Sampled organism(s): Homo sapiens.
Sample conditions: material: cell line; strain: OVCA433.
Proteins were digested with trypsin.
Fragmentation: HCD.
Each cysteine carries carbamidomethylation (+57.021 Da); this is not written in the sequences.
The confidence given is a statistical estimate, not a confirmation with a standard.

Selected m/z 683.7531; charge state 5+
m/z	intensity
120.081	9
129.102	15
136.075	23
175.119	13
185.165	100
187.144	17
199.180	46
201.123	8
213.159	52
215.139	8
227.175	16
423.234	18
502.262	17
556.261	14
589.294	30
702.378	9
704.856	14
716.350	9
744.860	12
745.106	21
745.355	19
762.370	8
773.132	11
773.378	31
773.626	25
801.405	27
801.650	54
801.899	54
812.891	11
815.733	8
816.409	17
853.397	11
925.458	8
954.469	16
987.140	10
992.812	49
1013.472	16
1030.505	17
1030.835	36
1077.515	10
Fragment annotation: 185.17 (a2), 213.16 (b2), 992.81 (y25+++), 199.18 (LL-CO internal), 1030.84 (y26+++ isotope), 136.08 (immonium Y), 423.23 (y3), 187.14 (IT-CO internal), 1030.51 (y26+++), 954.47 (y24+++), 1013.47 (y17++), 227.18 (LL internal), 704.86 (y11++), 175.12 (y1), 812.89 (y13++), 1077.52 (y18++), 120.08 (immonium F), 925.46 (y23+++), 201.12 (SL internal), 215.14 (IT internal), 815.73 (y20+++), 762.37 (y12++)
Leading candidate: IVLLDSSLEYKKGESQTDIEITREEDFTR - 0.90
Mods: none
Chemical formula: C148H240N38O54
Bonds covered: 13 of 28
Source protein: T-complex protein 1 subunit gamma (CCT3, P49368)
Organism: Homo sapiens
Precursor neutral mass: 3413.729 Da